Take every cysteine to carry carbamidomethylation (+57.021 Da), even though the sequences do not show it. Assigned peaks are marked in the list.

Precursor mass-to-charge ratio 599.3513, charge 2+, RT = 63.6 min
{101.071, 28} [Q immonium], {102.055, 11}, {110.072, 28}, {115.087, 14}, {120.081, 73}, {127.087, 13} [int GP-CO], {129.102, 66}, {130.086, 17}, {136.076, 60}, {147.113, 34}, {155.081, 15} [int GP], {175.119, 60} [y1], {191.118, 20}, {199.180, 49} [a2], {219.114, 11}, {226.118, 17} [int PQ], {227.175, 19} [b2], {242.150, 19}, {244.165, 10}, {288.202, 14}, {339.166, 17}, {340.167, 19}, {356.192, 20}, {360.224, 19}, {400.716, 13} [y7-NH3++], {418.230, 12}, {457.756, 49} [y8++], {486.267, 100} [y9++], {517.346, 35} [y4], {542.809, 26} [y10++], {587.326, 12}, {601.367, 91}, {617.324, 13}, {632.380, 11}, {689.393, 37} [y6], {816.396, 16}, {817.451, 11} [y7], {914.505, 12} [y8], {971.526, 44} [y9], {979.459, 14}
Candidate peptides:
1) ILGPQGN[Deamidated]TIKR [99%]
Mods: deamidation on N7; Molecular formula: C52H92N16O16; Matched intensity: 46%; Cleavages seen: 7 of 10; Source protein: KH domain-containing, RNA-binding, signal transduction-associated protein 1 (KHDRBS1, Q07666); Location: 176-186; Measured neutral mass: 1196.688 Da

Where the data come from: The sample is from Homo sapiens. Recorded for this sample: strain: primary erythroid progenitor (CFU-E) cells; material: whole cell lysate; clinical group: healthy donor; treatment: unstimulated, growth factor deprived; method: label-free LC-MS/MS, Q Exactive. Digestion enzyme: trypsin. The spectra were recorded with HCD fragmentation.